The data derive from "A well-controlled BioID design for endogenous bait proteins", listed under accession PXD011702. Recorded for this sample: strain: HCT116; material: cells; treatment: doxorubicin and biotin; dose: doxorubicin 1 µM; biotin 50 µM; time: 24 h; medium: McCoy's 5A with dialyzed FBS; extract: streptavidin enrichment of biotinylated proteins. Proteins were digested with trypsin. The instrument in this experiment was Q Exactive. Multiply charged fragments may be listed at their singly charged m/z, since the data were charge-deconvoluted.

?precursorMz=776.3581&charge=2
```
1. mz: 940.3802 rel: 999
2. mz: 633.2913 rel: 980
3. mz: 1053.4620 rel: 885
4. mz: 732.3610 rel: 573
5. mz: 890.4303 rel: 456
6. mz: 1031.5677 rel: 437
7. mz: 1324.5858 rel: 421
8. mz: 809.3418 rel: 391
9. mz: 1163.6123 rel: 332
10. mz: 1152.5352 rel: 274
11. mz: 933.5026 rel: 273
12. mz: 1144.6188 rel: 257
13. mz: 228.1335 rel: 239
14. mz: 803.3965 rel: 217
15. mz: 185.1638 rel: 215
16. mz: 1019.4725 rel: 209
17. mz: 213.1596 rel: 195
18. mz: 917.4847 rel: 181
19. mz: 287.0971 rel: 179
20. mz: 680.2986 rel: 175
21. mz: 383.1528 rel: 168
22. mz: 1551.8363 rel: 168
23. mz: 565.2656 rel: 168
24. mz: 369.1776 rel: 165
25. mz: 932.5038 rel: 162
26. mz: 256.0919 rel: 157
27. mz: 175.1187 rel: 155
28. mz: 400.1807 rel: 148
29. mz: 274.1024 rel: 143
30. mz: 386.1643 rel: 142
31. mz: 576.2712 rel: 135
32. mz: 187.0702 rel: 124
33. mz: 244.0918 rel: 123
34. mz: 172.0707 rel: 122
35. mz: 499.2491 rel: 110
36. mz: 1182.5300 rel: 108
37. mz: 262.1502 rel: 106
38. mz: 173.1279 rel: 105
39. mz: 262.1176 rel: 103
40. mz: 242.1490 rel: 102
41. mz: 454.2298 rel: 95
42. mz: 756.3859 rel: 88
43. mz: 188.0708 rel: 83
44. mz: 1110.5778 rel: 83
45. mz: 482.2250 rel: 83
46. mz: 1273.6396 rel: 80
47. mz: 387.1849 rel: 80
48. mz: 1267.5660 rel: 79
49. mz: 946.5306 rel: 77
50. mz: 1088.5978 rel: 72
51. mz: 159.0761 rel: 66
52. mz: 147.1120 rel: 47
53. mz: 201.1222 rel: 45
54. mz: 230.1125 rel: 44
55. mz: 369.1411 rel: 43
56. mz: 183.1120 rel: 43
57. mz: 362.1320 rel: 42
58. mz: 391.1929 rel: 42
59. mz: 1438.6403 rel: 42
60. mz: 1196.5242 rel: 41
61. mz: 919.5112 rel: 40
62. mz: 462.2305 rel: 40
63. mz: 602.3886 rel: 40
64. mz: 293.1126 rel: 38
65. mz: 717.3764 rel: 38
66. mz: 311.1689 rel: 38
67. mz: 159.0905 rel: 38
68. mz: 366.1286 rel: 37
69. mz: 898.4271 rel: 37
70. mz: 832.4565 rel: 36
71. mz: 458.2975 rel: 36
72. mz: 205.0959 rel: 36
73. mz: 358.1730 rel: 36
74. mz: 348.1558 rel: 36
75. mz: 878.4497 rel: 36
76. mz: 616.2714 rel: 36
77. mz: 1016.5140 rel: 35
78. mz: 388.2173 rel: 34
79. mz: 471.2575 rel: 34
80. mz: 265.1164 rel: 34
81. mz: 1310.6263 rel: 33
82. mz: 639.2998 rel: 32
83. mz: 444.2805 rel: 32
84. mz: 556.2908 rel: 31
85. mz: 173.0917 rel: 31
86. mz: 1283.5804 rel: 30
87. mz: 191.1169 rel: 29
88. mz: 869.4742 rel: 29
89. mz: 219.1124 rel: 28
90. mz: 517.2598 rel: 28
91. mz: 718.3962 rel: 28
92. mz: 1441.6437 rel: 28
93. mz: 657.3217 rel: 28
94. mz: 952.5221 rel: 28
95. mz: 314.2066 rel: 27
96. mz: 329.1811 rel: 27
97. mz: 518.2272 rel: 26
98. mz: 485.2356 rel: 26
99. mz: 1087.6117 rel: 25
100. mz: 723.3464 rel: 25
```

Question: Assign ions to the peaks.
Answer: 175.1187 (y1), 565.2656 (y4), 680.2986 (y5), 809.3418 (y6), 940.3802 (y7), 1053.4620 (y8), 1152.5352 (y9), 1267.5660 (y10), 1324.5858 (y11), 1438.6403 (y12), 228.1335 (b2), 400.1807 (b4), 499.2491 (b5), 518.2272 (y8-H2O²⁺), 383.1528 (b4-NH3), 482.2250 (b5-NH3), 471.2575 (a5), 287.0971 (internal-NGD), 386.1643 (internal-NGDV)

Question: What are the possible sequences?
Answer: INGDVIMEDFNER (99%)

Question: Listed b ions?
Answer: b2, b4 and b5.

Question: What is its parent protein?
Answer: Nucleosome-remodeling factor subunit BPTF (BPTF, Q12830), residues 1592 to 1604.

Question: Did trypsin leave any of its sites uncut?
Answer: None.